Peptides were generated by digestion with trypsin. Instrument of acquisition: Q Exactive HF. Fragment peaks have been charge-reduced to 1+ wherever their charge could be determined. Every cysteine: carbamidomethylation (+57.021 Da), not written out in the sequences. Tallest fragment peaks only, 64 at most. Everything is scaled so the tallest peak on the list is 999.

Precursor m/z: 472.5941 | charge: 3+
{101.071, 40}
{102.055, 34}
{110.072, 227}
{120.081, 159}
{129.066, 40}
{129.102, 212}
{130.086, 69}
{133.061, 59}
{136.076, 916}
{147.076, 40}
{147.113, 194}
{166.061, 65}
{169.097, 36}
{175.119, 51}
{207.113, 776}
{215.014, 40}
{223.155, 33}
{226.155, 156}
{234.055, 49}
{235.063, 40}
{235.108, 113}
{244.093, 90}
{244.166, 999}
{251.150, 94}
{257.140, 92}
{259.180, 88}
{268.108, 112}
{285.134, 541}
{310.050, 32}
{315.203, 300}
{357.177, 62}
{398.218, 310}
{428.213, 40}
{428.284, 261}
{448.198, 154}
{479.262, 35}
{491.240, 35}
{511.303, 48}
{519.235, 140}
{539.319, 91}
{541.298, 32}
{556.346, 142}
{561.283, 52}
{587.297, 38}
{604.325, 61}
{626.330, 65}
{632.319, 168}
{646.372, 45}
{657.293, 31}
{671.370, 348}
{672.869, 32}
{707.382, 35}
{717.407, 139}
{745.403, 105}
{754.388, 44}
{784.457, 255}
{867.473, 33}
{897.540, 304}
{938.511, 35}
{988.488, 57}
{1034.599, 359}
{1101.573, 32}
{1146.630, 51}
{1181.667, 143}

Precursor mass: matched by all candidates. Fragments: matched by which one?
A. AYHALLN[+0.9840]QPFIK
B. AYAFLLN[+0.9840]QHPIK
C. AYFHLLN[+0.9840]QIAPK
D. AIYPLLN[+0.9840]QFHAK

C

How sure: firm
Explained peaks: imm(Q) = 101.071, imm(H) = 110.072, imm(F) = 120.081, y1-H2O = 129.102, y1-NH3 = 130.086, imm(Y) = 136.076, y1 = 147.113, int(AP) = 169.097, a2 = 207.113, int(HL-CO) = 223.155, y2-H2O = 226.155, b2 = 235.108, int(N[+0.9840]Q) = 244.093, y2 = 244.166, int(HL) = 251.150, int(FH-CO) = 257.140, int(FH) = 285.134, y3 = 315.203, int(LN[+0.9840]Q) = 357.177, int(FHL) = 398.218, int(N[+0.9840]QIA) = 428.213, y4 = 428.284, int(YFH) = 448.198, int(HLLN[+0.9840]) = 479.262, a4 = 491.240, int(FHLL) = 511.303, b4 = 519.235, y5-NH3 = 539.319, y5 = 556.346, int(YFHL) = 561.283, a5 = 604.325, b11-H2O++ = 626.330, b5 = 632.319, y6 = 671.370, y11++ = 672.869, a6 = 717.407, b6 = 745.403, y7 = 784.457, y8 = 897.540, b8 = 988.488, y9 = 1034.599, b9 = 1101.573, y10 = 1181.667